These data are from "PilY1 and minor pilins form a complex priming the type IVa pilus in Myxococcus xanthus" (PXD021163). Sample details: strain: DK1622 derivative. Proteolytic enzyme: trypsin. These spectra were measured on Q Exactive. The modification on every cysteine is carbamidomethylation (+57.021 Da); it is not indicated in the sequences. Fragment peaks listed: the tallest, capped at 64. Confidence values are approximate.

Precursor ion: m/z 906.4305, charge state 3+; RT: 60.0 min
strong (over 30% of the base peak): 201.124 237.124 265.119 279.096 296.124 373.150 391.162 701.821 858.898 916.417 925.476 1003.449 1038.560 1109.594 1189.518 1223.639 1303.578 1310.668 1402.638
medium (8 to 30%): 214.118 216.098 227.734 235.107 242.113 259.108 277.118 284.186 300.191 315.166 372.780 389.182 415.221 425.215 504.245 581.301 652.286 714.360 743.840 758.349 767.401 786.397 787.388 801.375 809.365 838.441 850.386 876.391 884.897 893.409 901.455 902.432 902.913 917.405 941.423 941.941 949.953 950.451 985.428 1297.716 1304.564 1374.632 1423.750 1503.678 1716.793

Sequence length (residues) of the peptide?
Length: 24 residues.

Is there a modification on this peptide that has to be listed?
Nope.

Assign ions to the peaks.
296.124,y2
714.360,b6
801.375,b7
916.417,b8
1003.449,b9
1189.518,b10
1303.578,b11
652.286,b11²⁺
1402.638,b12
701.821,b12²⁺
1503.678,b13
809.365,b14²⁺
1716.793,b15
858.898,b15²⁺
902.432,b16²⁺
279.096,y2-NH3
985.428,b9-H2O
743.840,b13-NH3²⁺
850.386,b15-NH3²⁺
893.409,b16-H2O²⁺
949.953,b17-H2O²⁺
950.451,b17-NH3²⁺
1374.632,a12
300.191,int(VSL)
315.166,int(NVT)

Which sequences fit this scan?
IRNESNSDSWNVTNVSLVFSATYN
Estimated probability: 99%
Not ruled out: none close

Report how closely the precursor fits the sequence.
The m/z should be 906.4316 in theory, so the error is -1.2 ppm.